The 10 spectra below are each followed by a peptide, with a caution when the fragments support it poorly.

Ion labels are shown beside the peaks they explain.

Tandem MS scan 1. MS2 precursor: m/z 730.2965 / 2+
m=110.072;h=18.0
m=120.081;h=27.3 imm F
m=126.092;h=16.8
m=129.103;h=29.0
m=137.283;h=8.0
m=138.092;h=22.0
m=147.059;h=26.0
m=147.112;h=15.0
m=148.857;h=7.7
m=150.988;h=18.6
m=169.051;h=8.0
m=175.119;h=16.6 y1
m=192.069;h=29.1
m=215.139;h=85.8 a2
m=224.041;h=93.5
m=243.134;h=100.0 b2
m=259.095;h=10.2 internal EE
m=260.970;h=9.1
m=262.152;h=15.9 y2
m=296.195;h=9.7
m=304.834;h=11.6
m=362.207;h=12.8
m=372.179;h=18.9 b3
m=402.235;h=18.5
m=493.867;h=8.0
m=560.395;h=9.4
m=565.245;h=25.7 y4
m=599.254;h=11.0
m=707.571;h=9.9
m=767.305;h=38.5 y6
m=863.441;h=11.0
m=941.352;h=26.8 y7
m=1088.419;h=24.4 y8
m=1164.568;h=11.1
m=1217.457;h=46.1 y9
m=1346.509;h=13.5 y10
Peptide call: IEEFC[+71.0371]SDC[+71.0371]Q[+0.9840]SR
Chance of being right: 90%
Lower-ranked matches: nothing close

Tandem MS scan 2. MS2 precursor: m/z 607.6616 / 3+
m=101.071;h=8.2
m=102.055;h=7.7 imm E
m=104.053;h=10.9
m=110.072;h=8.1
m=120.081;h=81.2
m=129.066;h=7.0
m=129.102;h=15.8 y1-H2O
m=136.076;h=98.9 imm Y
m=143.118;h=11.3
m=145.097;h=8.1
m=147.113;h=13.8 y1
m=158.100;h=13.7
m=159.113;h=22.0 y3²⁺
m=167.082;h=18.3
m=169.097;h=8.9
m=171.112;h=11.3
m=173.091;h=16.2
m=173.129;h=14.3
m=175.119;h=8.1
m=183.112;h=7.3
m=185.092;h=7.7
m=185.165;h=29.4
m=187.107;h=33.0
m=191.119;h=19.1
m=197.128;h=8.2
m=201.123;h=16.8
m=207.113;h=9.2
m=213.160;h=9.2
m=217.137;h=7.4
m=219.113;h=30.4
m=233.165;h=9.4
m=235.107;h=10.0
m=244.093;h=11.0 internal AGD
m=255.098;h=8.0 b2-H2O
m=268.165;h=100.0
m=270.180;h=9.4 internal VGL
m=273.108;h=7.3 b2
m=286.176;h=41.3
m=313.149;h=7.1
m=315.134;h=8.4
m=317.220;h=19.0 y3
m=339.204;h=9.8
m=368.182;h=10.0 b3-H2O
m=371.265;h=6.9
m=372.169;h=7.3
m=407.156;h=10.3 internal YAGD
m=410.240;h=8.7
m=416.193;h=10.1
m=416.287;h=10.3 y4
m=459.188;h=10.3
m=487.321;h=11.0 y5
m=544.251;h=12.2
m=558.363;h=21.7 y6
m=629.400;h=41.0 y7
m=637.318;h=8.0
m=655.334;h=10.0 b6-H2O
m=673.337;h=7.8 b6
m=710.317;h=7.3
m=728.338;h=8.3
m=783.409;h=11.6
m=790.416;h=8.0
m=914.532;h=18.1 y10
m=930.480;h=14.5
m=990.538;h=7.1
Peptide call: E[Methyl]EISTVYAGDIAAAVGLK
Chance of being right: 45%
Lower-ranked matches: EE[Methyl]ISTVYAGDIAAAVGLK, probability 45%
The doubt is over which residue is modified.

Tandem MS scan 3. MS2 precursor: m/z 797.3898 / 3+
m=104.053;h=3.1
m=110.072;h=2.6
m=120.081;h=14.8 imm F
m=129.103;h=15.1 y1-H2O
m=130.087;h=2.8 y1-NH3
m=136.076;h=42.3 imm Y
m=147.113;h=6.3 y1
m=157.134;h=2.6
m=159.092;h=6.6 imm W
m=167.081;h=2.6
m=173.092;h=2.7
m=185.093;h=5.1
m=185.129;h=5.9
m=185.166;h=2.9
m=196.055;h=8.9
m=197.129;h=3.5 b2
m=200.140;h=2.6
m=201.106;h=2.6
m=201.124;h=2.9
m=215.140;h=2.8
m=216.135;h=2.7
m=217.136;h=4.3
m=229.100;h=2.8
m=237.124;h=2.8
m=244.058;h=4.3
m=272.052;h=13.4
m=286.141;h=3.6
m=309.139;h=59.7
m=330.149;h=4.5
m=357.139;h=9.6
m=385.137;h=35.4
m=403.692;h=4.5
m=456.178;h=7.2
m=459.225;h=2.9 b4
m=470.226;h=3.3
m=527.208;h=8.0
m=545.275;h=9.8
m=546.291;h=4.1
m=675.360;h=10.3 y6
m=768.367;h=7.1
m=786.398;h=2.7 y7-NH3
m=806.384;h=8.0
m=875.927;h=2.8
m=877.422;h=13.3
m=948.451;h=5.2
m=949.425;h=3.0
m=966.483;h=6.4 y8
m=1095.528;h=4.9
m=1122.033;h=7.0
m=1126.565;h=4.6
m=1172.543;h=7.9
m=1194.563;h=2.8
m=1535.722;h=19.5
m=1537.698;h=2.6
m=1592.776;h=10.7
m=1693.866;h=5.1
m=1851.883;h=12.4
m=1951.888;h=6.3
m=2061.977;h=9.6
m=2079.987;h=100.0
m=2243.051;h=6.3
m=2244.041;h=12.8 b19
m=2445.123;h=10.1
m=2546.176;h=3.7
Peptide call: VPFDVWYSETSLYQN[Deamidated]GKIDK
Chance of being right: 55%
Lower-ranked matches: nothing close

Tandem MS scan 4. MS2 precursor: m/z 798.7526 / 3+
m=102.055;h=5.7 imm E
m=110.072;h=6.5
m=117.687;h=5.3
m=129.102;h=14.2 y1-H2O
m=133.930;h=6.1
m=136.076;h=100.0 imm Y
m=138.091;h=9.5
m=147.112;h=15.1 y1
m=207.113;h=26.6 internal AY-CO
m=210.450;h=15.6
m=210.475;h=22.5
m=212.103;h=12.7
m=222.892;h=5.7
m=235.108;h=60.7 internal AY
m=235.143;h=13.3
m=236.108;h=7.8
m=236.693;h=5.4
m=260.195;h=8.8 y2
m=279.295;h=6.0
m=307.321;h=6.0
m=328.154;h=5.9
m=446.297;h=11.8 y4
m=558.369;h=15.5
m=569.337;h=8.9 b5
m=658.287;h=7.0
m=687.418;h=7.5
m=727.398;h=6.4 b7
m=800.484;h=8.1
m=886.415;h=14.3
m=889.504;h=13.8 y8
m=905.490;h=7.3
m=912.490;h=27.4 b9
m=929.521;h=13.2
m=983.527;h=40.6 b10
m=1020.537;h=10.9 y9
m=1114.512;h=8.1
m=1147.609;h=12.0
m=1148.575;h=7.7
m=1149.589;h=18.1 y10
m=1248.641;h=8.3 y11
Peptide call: RIEAVTGQGAYVEMN[Deamidated]SQISVLK
Chance of being right: 65%
Lower-ranked matches: RIEAVTGQGAYVEMNSQ[Deamidated]ISVLK, probability 30%
The doubt is over which residue is modified.

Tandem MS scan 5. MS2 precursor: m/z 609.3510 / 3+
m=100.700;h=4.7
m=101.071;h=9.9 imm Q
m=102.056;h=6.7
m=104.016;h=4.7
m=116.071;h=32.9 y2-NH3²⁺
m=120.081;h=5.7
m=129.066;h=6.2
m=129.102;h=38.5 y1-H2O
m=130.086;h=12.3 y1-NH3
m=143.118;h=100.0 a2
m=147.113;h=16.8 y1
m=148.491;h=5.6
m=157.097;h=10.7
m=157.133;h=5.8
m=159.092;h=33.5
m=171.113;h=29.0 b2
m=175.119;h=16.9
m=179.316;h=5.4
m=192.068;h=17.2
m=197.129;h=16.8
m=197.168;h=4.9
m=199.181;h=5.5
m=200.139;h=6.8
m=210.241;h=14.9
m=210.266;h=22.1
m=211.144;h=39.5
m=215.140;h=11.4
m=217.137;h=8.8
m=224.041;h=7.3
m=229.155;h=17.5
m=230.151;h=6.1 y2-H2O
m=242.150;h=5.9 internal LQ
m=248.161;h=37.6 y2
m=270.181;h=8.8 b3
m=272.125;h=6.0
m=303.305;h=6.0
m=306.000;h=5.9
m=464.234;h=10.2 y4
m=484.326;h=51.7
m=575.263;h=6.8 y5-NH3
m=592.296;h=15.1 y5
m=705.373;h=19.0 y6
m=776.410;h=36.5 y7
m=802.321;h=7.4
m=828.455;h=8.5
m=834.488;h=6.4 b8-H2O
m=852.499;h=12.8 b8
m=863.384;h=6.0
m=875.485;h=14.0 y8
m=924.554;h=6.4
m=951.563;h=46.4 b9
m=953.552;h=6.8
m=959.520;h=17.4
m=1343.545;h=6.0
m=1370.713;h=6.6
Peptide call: GIVVRE[Methyl]PSVVALQTDTK
Chance of being right: 55%
Lower-ranked matches: GIVVR[Methyl]EPSVVALQTDTK, probability 30%
The doubt is over which residue is modified.

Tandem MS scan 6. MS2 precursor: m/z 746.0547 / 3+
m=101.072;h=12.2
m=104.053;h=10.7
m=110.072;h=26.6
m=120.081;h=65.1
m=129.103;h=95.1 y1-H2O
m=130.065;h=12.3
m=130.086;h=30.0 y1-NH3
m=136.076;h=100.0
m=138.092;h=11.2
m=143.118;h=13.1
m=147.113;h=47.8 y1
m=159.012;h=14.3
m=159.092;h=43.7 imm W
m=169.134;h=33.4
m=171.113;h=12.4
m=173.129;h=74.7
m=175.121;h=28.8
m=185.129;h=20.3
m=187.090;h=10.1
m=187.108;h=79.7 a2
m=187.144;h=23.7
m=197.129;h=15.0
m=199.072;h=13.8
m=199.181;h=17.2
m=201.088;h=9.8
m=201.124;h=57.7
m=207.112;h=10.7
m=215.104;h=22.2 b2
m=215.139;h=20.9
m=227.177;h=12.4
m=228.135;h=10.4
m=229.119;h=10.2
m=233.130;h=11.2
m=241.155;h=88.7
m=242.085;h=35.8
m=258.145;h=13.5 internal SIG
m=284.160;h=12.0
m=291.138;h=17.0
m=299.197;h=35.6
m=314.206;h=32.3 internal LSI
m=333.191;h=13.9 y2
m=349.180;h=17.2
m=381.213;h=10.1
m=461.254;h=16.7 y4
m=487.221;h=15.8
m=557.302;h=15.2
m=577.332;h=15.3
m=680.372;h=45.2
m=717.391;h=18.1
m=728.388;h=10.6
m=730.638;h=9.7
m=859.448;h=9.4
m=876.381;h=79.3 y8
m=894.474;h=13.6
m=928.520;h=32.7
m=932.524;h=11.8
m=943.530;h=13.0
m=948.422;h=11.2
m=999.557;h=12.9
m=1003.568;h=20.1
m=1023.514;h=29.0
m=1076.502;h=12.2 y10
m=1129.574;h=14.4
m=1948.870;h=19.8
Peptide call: DVSTADKLITLSIGENDAGWK picked at isotope +3
Chance of being right: 90%
Lower-ranked matches: nothing close
Bond coverage: 6 of 20

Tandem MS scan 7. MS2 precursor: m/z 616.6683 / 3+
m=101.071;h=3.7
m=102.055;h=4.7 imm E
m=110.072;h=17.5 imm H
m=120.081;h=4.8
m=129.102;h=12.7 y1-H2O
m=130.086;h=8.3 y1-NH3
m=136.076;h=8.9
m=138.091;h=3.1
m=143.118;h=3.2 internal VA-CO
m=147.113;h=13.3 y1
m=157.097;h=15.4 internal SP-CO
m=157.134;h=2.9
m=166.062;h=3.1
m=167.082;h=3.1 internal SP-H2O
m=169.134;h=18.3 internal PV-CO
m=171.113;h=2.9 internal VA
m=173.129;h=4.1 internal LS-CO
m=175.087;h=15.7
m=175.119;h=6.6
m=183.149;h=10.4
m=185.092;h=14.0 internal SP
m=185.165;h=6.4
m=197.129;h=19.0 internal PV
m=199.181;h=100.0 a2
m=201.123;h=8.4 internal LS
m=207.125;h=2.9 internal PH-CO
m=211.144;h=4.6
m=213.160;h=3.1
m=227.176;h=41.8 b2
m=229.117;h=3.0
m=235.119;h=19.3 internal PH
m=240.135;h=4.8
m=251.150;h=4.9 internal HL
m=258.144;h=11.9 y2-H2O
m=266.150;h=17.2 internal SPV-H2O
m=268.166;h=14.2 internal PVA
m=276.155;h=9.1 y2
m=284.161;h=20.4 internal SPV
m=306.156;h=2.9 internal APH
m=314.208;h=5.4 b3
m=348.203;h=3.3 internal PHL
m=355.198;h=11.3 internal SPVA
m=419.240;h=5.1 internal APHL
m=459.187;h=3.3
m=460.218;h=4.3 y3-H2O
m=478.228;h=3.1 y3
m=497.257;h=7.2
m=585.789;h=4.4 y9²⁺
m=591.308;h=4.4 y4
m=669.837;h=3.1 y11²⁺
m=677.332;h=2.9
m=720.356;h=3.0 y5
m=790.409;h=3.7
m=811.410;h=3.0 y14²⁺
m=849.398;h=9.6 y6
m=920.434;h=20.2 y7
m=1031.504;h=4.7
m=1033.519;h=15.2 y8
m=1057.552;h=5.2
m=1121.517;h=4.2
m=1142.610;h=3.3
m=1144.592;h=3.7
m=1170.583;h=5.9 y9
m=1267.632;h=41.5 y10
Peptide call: LLSPVAPHLAEELW[Oxidation]EK
Chance of being right: 90%
Lower-ranked matches: nothing close
Bond coverage: 13 of 15

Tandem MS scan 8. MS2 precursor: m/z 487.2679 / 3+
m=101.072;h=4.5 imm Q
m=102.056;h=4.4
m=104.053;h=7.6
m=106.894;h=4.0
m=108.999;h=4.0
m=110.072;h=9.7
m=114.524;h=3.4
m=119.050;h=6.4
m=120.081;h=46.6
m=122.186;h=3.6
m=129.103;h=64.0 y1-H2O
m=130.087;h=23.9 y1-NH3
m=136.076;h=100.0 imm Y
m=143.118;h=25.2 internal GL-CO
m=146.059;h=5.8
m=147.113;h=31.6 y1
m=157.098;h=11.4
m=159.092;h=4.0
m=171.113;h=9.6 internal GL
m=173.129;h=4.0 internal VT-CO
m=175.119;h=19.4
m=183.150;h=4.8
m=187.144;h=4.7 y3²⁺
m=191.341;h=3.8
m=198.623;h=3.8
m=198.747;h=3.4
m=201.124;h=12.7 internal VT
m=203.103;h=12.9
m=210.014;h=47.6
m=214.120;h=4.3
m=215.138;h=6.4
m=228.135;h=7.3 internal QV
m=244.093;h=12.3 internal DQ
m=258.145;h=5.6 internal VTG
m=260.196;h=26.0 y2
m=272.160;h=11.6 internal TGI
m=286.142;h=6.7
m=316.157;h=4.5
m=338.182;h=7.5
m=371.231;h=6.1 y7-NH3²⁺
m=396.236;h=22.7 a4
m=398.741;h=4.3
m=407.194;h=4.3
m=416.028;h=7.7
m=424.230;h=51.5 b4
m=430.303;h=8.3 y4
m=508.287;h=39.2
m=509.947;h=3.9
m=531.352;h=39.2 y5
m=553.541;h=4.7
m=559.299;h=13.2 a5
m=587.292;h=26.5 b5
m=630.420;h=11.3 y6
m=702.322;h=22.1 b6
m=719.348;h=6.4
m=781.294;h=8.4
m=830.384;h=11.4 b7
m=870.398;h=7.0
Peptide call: RN[Ammonia-loss]GLYDQVTGILK
Chance of being right: 70%
Lower-ranked matches: nothing close

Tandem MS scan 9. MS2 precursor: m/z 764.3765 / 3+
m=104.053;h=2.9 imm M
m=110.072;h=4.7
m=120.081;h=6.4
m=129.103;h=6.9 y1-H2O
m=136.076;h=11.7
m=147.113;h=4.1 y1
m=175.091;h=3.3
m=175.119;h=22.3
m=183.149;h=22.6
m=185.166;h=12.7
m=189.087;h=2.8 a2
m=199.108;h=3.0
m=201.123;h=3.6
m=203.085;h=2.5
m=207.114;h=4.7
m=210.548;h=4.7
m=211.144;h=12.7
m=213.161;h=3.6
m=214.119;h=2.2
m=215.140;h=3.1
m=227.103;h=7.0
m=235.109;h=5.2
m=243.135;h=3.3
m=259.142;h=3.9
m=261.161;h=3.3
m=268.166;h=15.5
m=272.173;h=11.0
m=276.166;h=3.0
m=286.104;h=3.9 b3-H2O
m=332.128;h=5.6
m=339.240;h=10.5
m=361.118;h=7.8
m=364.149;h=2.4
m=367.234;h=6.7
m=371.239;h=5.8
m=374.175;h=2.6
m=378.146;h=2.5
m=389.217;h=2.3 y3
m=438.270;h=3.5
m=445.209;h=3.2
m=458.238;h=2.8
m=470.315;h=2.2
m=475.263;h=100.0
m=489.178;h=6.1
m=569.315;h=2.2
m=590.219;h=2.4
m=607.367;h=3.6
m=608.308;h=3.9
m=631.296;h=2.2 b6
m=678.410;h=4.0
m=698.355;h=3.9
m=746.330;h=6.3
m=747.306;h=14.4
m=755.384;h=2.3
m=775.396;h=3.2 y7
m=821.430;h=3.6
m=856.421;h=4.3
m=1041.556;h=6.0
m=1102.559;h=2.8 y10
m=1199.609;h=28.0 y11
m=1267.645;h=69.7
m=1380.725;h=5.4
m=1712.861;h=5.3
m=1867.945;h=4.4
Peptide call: DTSVEVIEM[Oxidation]APPMVDTGLNQK picked at isotope +1
Chance of being right: 60%
Lower-ranked matches: nothing close

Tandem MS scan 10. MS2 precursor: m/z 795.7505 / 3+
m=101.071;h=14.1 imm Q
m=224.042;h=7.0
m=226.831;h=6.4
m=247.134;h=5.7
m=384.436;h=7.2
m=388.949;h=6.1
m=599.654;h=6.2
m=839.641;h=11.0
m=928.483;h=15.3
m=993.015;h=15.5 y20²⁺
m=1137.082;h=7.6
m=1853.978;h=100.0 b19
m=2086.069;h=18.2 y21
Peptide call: IGQTMPTALRETGQGGLAATPTGR picked at isotope +1
Chance of being right: 60%
Lower-ranked matches: nothing close

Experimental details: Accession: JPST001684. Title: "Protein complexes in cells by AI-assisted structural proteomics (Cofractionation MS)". Taxon: Bacillus subtilis subsp. subtilis str. 168. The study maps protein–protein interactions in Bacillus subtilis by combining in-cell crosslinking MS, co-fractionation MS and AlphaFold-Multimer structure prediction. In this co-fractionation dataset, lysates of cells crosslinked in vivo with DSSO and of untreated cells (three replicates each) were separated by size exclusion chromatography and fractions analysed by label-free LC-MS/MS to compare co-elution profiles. Protein cleavage by trypsin. The mass spectrometer was Q Exactive.